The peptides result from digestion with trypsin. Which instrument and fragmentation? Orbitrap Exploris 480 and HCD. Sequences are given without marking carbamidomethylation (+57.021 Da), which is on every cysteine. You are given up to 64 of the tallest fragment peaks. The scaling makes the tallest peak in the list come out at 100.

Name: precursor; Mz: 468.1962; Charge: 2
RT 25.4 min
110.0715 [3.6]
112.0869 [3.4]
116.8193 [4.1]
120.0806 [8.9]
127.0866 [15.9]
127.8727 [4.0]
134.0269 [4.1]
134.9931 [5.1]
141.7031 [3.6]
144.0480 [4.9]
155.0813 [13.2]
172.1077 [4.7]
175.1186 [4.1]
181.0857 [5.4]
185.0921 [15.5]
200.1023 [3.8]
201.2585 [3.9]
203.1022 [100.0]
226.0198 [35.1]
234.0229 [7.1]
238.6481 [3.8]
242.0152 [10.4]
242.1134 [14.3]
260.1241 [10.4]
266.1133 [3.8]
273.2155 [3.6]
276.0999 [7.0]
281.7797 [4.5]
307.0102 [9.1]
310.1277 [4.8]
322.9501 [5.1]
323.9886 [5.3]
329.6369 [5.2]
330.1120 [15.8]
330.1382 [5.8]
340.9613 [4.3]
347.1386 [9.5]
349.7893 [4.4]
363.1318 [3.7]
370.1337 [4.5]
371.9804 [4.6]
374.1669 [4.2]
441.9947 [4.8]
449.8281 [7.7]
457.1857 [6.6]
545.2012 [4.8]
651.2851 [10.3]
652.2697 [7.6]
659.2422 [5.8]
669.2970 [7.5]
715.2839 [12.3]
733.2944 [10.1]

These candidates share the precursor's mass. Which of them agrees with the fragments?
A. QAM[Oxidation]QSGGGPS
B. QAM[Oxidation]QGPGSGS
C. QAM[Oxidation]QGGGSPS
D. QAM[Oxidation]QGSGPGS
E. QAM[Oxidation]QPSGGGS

Answer: A, QAM[Oxidation]QSGGGPS. How many b and y ions does each candidate match? 6 for A, 2 for B, 4 for C, 3 for D and 2 for E.

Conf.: firm
Labelled peaks: 127.0866: internal GP-CO, 155.0813: internal GP, 172.1077: a2, 185.0921: y2-H2O, 200.1023: b2, 203.1022: y2, 242.1134: y3-H2O, 260.1241: y3, 276.0999: internal M[Oxidation]Q, 330.1120: b3-NH3, 330.1382: internal QSGG, 347.1386: b3, 363.1318: internal M[Oxidation]QS, 374.1669: y5, 457.1857: b4-H2O, 545.2012: b5-NH3, 659.2422: b7-NH3, 669.2970: b8-CH4SO, 715.2839: b8-H2O, 733.2944: b8